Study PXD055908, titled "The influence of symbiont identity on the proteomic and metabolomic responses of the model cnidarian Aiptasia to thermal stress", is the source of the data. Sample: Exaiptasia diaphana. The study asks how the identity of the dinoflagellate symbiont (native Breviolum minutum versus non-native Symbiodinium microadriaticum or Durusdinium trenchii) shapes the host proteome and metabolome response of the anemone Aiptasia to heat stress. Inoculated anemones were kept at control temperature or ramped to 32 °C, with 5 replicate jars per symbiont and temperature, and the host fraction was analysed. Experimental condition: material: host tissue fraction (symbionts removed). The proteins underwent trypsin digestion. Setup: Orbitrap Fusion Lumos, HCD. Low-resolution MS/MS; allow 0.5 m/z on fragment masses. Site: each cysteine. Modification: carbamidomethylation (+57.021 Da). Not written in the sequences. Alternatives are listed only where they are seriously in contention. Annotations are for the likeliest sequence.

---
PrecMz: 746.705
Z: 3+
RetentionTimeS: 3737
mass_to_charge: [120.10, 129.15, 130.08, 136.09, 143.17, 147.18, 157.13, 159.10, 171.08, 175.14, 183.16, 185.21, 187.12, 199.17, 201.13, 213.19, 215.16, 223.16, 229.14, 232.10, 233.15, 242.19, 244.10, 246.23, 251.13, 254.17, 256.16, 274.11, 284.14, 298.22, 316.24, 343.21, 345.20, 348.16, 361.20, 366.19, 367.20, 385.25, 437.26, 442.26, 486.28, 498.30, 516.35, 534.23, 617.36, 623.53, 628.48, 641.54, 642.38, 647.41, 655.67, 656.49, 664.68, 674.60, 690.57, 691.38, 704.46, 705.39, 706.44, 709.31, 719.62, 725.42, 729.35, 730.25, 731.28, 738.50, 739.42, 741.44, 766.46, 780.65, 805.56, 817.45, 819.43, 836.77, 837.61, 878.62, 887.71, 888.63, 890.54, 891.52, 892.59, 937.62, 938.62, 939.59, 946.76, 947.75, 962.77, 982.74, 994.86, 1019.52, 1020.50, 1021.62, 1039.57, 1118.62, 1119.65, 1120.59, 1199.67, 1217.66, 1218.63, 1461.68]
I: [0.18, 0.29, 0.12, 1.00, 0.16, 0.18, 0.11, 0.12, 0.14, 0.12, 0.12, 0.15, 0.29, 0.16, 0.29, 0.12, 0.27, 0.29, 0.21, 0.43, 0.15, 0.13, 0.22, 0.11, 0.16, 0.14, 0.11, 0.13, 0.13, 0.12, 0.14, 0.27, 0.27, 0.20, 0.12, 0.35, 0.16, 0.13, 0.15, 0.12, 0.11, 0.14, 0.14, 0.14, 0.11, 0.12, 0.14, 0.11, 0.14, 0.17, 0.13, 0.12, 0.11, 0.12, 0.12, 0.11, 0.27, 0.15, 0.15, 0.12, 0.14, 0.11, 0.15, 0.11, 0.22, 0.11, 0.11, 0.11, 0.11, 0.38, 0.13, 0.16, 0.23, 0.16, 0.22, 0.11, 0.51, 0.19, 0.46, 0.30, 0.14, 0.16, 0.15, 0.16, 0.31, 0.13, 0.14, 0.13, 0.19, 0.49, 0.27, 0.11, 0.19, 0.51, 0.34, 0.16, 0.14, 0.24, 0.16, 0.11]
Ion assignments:
147.18 y1 +K
617.36 y4 +QWR
704.46 y5 +S
819.43 y6 +D
890.54 y7 +A
1019.52 y8 +E
1118.62 y9 +V
1217.66 y10 +V
780.65 y13^2+ +VDQ
887.71 y15^2+ +TL
994.86 y17^2+ +DV
251.13 b2 +YS
366.19 b3 +D
129.15 y1-H2O
348.16 b3-H2O
223.16 a2
437.26 a4
136.09 immonium Y
159.10 immonium W
705.39 y5 isotope
891.52 y7 isotope
1020.50 y8 isotope
1119.65 y9 isotope
1218.63 y10 isotope
Rank 1: YSDVTLVDQVVEADSQWRK
Confidence: 99%
Modifications: none
Molecular formula: C98H152N26O34
Share of listed intensity explained: 39%
Backbone bonds with an ion: 12 of 18
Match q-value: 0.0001
Protein's organism: Exaiptasia diaphana
Residues the ladder does not order: Y1-S2, T5-L6, V7-Q9, Q16-R18